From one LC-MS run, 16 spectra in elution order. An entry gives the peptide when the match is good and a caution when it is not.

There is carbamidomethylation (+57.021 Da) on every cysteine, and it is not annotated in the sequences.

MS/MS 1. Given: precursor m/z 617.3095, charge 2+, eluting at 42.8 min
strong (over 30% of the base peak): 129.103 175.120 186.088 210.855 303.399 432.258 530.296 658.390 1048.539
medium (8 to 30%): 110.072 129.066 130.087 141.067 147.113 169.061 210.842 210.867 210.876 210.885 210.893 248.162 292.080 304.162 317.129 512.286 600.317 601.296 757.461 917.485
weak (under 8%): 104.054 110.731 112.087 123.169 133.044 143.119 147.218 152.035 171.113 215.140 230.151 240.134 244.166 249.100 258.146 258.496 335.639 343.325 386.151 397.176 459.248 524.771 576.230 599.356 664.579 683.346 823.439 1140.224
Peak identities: 147.113 [y1], 248.162 [y2], 530.296 [y5], 658.390 [y6], 757.461 [y7], 917.485 [y8], 459.248 [y8++], 1048.539 [y9], 524.771 [y9++], 186.088 [b2], 317.129 [b3], 576.230 [b5], 129.103 [y1-H2O], 130.087 [y1-NH3], 230.151 [y2-H2O], 512.286 [y5-H2O], 169.061 [b2-NH3], 292.080 [int(MC)], 104.054 [Imm-M], 133.044 [Imm-C(cam)]
What it could be: {"GQMCVKPGQTK": "firm, 99%"}

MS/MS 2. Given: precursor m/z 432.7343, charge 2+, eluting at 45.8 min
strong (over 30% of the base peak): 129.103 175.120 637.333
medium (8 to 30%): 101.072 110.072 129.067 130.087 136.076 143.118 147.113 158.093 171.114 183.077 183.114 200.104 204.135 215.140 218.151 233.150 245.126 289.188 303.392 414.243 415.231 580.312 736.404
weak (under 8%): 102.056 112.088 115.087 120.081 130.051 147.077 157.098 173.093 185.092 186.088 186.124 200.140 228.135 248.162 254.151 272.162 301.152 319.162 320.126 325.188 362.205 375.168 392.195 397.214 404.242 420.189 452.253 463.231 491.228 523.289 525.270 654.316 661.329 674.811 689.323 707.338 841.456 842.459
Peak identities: 147.113 [y1], 218.151 [y2], 289.188 [y3], 452.253 [y4], 523.289 [y5], 580.312 [y6], 637.333 [y7], 736.404 [y8], 129.067 [b2], 228.135 [b3], 129.103 [y1-H2O], 130.087 [y1-NH3], 272.162 [y3-NH3], 101.072 [a2], 200.140 [a3], 143.118 [int(AV-CO)], 157.098 [int(VG)], 171.114 [int(AV)], 186.088 [int(GGA)], 136.076 [Imm-Y]
What it could be: {"GAVGGAYAAK": "firm, 99%"}

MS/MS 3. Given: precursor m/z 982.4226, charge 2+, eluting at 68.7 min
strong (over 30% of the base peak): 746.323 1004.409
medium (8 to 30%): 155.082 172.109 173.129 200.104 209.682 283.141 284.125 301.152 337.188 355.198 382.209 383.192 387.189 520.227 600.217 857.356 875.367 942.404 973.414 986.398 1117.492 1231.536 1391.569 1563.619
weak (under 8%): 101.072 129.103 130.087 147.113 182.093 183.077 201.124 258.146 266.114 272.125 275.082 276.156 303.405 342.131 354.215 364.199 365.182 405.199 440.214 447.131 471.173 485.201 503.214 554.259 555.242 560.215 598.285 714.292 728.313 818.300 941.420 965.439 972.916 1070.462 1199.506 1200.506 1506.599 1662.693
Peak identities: 147.113 [y1], 276.156 [y2], 405.199 [y3], 520.227 [y4], 746.323 [y6], 875.367 [y7], 1004.409 [y8], 1117.492 [y9], 1231.536 [y10], 1391.569 [y11], 1506.599 [y12], 1563.619 [y13], 1662.693 [y14], 200.104 [b2], 301.152 [b3], 129.103 [y1-H2O], 130.087 [y1-NH3], 258.146 [y2-H2O], 387.189 [y3-H2O], 728.313 [y6-H2O], 857.356 [y7-H2O], 986.398 [y8-H2O], 182.093 [b2-H2O], 183.077 [b2-NH3], 283.141 [b3-H2O], 284.125 [b3-NH3], 382.209 [b4-H2O], 383.192 [b4-NH3], 440.214 [b5-NH3], 554.259 [b6-H2O], 555.242 [b6-NH3], 714.292 [b7-H2O], 941.420 [b9-H2O], 942.404 [b9-NH3], 1070.462 [b10-H2O], 1199.506 [b11-H2O], 101.072 [a1], 172.109 [a2], 972.916 [p-H2O++], 973.414 [p-NH3++], 173.129 [int(TV-CO)], 201.124 [int(TV)], 272.125 [int(VGD)], 275.082 [int(CN)], 342.131 [int(PED)], 447.131 [int(GDCN)], 471.173 [int(EPED)], 600.217 [int(PEDEE)], 1200.506 [b11-H2O isotope]
What it could be: {"QATVGDCNIEEPEDEEK selected as M+1": "firm, 99%"}

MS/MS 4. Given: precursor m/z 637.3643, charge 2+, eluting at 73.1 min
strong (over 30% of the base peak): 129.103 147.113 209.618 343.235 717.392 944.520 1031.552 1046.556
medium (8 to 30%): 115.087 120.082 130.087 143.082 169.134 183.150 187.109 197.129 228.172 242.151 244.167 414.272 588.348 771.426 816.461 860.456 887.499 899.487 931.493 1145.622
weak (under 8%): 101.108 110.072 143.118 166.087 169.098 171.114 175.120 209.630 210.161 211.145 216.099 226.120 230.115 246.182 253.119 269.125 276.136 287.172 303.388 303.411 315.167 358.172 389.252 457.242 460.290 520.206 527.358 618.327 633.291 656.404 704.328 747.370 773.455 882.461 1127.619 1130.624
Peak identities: 147.113 [y1], 246.182 [y2], 343.235 [y3], 414.272 [y4], 527.358 [y5], 656.404 [y6], 771.426 [y7], 899.487 [y8], 1046.556 [y9], 1145.622 [y10], 228.172 [b2], 618.327 [b5], 747.370 [b6], 860.456 [b7], 931.493 [b8], 1127.619 [b10], 129.103 [y1-H2O], 130.087 [y1-NH3], 882.461 [y8-NH3], 210.161 [b2-H2O], 211.145 [b2-NH3], 457.242 [b8-H2O++], 101.108 [a1], 520.206 [int(FQDE)], 120.082 [Imm-F]
What it could be: {"KVFQDEIAPVK": "firm, 99%"}

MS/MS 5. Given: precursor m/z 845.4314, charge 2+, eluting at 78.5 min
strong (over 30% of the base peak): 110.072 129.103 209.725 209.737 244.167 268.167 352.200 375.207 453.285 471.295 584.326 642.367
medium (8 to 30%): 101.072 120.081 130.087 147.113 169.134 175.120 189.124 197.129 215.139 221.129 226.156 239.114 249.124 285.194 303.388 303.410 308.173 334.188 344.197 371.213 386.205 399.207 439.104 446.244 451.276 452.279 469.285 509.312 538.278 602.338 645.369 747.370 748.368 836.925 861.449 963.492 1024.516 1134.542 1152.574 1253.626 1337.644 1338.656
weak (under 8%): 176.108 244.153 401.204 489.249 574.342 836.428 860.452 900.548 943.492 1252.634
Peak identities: 147.113 [y1], 747.370 [y6], 860.452 [y7], 1337.644 [y10], 215.139 [b2], 352.200 [b3], 538.278 [b4], 129.103 [y1-H2O], 130.087 [y1-NH3], 386.205 [y3-NH3], 1134.542 [y9-NH3], 197.129 [b2-H2O], 334.188 [b3-H2O], 101.072 [Imm-Q], 110.072 [Imm-H], 748.368 [y6 isotope], 861.449 [y7 isotope], 1338.656 [y10 isotope]
What it could be: {"ITHWQYLTQDQQK selected as M+1": "good, 95%"}

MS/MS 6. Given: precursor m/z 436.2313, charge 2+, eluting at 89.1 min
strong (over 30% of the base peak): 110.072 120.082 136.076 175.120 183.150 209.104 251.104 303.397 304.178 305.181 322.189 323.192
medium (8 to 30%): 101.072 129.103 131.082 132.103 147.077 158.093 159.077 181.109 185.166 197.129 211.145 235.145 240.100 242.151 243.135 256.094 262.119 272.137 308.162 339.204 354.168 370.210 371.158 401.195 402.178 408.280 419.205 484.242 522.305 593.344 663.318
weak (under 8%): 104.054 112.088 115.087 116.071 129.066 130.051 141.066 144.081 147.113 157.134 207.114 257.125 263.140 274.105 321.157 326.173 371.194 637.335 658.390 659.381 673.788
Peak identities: 132.103 [y1], 159.077 [b2], 274.105 [b3], 371.158 [b4], 484.242 [b5], 242.151 [y2-H2O], 243.135 [y2-NH3], 370.210 [y3-H2O], 371.194 [y3-NH3], 141.066 [b2-H2O], 256.094 [b3-H2O], 131.082 [a2], 101.072 [Imm-Q]
What it could be: {"ASDPIQQL": "fair, 80%", "another sequence or form": "speculative, 20%"}

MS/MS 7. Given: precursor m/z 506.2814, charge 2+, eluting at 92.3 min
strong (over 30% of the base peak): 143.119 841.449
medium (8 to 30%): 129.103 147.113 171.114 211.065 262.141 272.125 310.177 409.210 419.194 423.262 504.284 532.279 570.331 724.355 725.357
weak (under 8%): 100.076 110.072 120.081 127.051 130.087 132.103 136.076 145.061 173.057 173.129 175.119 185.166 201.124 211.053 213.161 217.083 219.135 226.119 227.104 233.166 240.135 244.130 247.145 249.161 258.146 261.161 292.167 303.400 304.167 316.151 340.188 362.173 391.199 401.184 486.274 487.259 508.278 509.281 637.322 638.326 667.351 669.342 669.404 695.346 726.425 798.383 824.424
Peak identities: 147.113 [y1], 310.177 [y2], 423.262 [y3], 570.331 [y4], 669.404 [y5], 726.425 [y6], 841.449 [y7], 171.114 [b2], 129.103 [y1-H2O], 130.087 [y1-NH3], 292.167 [y2-H2O], 824.424 [y7-NH3], 143.119 [a2], 258.146 [a3], 145.061 [int(N(+0.98)G-CO)], 173.057 [int(N(+0.98)G)], 233.166 [int(FL-CO)], 247.145 [int(VF)], 261.161 [int(FL)], 272.125 [int(VN(+0.98)G)], 304.167 [int(GVF)], 419.194 [int(N(+0.98)GVF)], 120.081 [Imm-F], 136.076 [Imm-Y]
What it could be: {"AVN(+0.98)GVFLYK": "firm, 99%"}

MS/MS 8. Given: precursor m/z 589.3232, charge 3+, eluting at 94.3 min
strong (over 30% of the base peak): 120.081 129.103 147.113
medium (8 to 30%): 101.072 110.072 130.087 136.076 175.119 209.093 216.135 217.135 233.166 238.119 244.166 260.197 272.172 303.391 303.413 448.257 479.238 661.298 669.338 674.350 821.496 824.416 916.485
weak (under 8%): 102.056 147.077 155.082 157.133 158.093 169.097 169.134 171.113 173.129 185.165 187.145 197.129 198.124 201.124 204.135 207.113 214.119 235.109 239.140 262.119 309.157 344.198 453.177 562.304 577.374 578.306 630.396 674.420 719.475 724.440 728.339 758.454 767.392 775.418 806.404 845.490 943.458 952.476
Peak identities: 147.113 [y1], 260.197 [y2], 577.374 [y5], 724.440 [y6], 821.496 [y7], 216.135 [b2], 806.404 [b7], 943.458 [b8], 129.103 [y1-H2O], 130.087 [y1-NH3], 198.124 [b2-H2O], 674.350 [b6-NH3], 344.198 [int(PFV)], 453.177 [int(EADH)], 562.304 [int(PFVFA)], 102.056 [Imm-E], 110.072 [Imm-H], 120.081 [Imm-F]
What it could be: {"SKKFEADHPFVFAIK selected as M+2": "firm, 99%"}

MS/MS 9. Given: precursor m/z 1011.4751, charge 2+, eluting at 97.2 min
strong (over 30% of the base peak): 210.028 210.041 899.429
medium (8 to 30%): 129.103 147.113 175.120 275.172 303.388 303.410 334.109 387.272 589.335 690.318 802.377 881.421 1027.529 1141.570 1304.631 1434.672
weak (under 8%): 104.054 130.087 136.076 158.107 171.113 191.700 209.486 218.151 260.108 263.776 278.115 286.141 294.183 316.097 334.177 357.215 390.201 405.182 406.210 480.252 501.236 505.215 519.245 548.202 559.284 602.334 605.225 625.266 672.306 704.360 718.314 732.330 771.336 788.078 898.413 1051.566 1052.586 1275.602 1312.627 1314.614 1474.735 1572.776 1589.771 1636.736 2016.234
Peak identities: 147.113 [y1], 218.151 [y2], 275.172 [y3], 390.201 [y4], 519.245 [y5], 802.377 [y7], 899.429 [y8], 1027.529 [y9], 1141.570 [y10], 1304.631 [y11], 1474.735 [y13], 1589.771 [y14], 334.109 [b3], 548.202 [b5], 605.225 [b6], 718.314 [b7], 129.103 [y1-H2O], 130.087 [y1-NH3], 501.236 [y5-H2O], 881.421 [y8-H2O], 316.097 [b3-H2O], 690.318 [a7], 171.113 [int(GI)], 278.115 [int(YN)], 286.141 [int(DGI)], 334.177 [int(GIY)], 406.210 [int(YNK)], 625.266 [int(PPWED)], 104.054 [Imm-M], 136.076 [Imm-Y]
What it could be: {"MSDVDGIYNKPPWEDGAK": "firm, 99%"}

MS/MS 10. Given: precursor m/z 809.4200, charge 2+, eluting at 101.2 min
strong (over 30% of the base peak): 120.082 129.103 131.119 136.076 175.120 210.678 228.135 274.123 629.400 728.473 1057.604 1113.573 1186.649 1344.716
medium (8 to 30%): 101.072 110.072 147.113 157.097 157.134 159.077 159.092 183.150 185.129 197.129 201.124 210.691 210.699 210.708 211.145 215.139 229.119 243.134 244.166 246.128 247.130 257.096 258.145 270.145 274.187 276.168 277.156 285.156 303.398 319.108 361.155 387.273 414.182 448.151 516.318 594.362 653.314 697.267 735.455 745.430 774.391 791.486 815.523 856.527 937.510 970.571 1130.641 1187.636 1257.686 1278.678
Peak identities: 175.120 [y1], 274.187 [y2], 387.273 [y3], 516.318 [y4], 629.400 [y5], 728.473 [y6], 856.527 [y7], 970.571 [y8], 1057.604 [y9], 1186.649 [y10], 1257.686 [y11], 1344.716 [y12], 274.123 [b2], 361.155 [b3], 414.182 [b4-H2O], 246.128 [a2], 319.108 [int(CSA)], 448.151 [int(CSAE)], 101.072 [Imm-Q]
What it could be: {"ICSAESNQVLEIVR": "firm, 99%"}

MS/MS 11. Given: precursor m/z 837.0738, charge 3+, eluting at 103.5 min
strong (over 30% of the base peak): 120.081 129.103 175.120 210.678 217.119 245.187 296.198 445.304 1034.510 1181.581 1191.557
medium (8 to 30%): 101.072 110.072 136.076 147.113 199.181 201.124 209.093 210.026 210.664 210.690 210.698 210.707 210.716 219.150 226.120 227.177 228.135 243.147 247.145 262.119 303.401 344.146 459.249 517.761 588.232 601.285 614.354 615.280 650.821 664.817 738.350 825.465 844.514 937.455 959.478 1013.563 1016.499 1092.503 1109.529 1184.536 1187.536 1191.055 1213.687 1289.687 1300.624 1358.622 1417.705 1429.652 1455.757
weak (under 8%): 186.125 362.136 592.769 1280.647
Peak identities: 147.113 [y1], 937.455 [y7], 1034.510 [y8], 517.761 [y8++], 1181.581 [y9], 1280.647 [y10], 1417.705 [y11], 1016.499 [y16++], 1109.529 [y18++], 1191.055 [y19++], 1092.503 [b9], 615.280 [b10++], 664.817 [b11++], 738.350 [b12++], 129.103 [y1-H2O], 959.478 [b8-H2O], 110.072 [Imm-H], 120.081 [Imm-F], 136.076 [Imm-Y]
What it could be: {"KYGEDIDRDHVFPS(+27.99)LYDFHK": "speculative, 30%", "another sequence or form": "fair, 70%"}

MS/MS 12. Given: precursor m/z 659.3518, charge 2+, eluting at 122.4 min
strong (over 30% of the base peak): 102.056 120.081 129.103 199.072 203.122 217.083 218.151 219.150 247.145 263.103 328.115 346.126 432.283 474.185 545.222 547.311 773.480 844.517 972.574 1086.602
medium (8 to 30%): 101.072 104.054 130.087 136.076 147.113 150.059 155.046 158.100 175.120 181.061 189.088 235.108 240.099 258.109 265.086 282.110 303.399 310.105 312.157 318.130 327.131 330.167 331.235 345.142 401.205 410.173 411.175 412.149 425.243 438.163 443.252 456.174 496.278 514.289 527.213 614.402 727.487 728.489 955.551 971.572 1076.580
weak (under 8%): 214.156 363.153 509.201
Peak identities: 147.113 [y1], 218.151 [y2], 331.235 [y3], 432.283 [y4], 547.311 [y5], 773.480 [y7], 844.517 [y8], 972.574 [y9], 217.083 [b2], 346.126 [b3], 474.185 [b4], 545.222 [b5], 129.103 [y1-H2O], 130.087 [y1-NH3], 955.551 [y9-NH3], 199.072 [b2-H2O], 328.115 [b3-H2O], 456.174 [b4-H2O], 527.213 [b5-H2O], 102.056 [a1], 189.088 [a2], 318.130 [a3], 240.099 [int(EQ-H2O)], 258.109 [int(EQ)], 312.157 [int(LDT-H2O)], 327.131 [int(SEQ-H2O)], 330.167 [int(LDT)], 345.142 [int(SEQ)], 401.205 [int(DTIA)], 443.252 [int(LLDT)], 101.072 [Imm-Q]
What it could be: {"(+27.99)-TSEQALLDTIAK": "good, 85%", "another sequence or form": "speculative, 15%"}

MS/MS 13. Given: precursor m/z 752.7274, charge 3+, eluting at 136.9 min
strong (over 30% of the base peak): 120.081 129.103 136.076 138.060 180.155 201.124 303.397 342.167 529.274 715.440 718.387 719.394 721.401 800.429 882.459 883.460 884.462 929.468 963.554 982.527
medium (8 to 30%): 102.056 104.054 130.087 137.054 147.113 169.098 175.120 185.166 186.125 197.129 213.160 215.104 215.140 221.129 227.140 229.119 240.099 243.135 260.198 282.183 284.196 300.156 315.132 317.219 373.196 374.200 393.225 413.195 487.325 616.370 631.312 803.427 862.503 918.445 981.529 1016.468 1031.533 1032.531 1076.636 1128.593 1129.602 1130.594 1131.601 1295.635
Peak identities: 147.113 [y1], 317.219 [y3], 487.325 [y5], 616.370 [y6], 715.440 [y7], 862.503 [y8], 963.554 [y9], 1076.636 [y10], 186.125 [b2], 631.312 [b7], 1016.468 [b10], 129.103 [y1-H2O], 130.087 [y1-NH3], 201.124 [y2-NH3], 169.098 [b2-NH3], 284.196 [int(LVA)], 300.156 [int(EGL)], 102.056 [Imm-E], 120.081 [Imm-F], 136.076 [Imm-Y]
What it could be: {"GKSSEAAQQEYITFVEGLVAK selected as M+1": "firm, 99%"}

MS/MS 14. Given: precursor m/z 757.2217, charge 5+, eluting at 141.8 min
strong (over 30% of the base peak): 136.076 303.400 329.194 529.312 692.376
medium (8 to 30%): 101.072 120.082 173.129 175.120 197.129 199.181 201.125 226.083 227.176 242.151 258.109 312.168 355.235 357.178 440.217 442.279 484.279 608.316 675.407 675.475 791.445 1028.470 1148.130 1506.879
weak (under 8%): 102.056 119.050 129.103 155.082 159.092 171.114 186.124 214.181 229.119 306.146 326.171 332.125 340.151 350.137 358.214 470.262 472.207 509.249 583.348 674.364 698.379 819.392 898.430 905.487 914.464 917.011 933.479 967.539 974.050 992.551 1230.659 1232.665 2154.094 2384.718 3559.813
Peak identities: 175.120 [y1], 329.194 [y3], 442.279 [y4], 529.312 [y5], 692.376 [y6], 791.445 [y7], 905.487 [y8], 1230.659 [y11], 227.176 [b2], 355.235 [b3], 484.279 [b4], 583.348 [b5], 698.379 [b6], 312.168 [y3-NH3], 674.364 [y6-H2O], 914.464 [b8-H2O], 199.181 [a2], 155.082 [int(PG)], 173.129 [int(SI-CO)], 197.129 [int(PV)], 201.125 [int(SI)], 229.119 [int(EV)], 242.151 [int(LQ)], 258.109 [int(QE)], 326.171 [int(PVE)], 332.125 [int(DSF-H2O)], 350.137 [int(DSF)], 357.178 [int(QEV)], 358.214 [int(FIP)], 440.217 [int(PVEN)], 470.262 [int(LQEV)], 472.207 [int(QEVD)], 101.072 [Imm-Q], 102.056 [Imm-E], 120.082 [Imm-F], 136.076 [Imm-Y]
What it could be: {"LLQEVDSFIPTPVRELDKPFLLPVENVYSIPGR selected as M+1": "good, 90%"}

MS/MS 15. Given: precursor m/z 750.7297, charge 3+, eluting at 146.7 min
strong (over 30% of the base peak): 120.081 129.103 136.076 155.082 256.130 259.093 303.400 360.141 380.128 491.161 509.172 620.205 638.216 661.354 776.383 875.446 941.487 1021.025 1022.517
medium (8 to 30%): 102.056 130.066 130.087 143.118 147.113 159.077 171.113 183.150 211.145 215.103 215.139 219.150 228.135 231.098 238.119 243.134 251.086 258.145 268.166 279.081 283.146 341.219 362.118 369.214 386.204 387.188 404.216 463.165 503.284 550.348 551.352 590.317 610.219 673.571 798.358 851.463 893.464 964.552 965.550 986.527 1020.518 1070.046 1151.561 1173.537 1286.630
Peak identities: 147.113 [y1], 404.216 [y3], 503.284 [y4], 590.317 [y5], 661.354 [y6], 776.383 [y7], 875.446 [y8], 1022.517 [y9], 1173.537 [y10], 1286.630 [y11], 941.487 [y17++], 1020.518 [y19++], 211.145 [b2], 268.166 [b3], 369.214 [b4], 851.463 [b9], 964.552 [b10], 129.103 [y1-H2O], 130.087 [y1-NH3], 258.145 [y2-H2O], 386.204 [y3-H2O], 387.188 [y3-NH3], 183.150 [a2], 341.219 [a4], 238.119 [int(PGT-H2O)], 256.130 [int(PGT)], 102.056 [Imm-E], 120.081 [Imm-F]
What it could be: {"IPGTPSLNALIEFVDASVQEK + a sodium ion in place of a proton (+21.982 Da) (site open)": "good, 90%"}

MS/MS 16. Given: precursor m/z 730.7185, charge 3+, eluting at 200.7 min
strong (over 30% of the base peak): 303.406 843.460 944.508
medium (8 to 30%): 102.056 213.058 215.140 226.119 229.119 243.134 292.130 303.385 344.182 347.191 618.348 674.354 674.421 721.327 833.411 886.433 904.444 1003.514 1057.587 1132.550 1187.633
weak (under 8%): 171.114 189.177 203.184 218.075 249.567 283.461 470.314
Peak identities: 347.191 [y3], 618.348 [y6], 843.460 [y8], 944.508 [y9], 1057.587 [y10], 292.130 [b2], 833.411 [b7], 904.444 [b8], 1003.514 [b9], 1132.550 [b10], 886.433 [b8-H2O], 171.114 [int(AV)], 215.140 [int(LT)], 226.119 [int(PQ)], 229.119 [int(VE)], 243.134 [int(LE)], 344.182 [int(ELT)], 102.056 [Imm-E]
What it could be: {"QYLEGELAVELTPQGTLAEK selected as M+1": "good, 90%"}

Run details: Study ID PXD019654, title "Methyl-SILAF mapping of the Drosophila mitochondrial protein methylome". Material from Drosophila melanogaster was analysed. Digest: trypsin. Fragmentation method: HCD.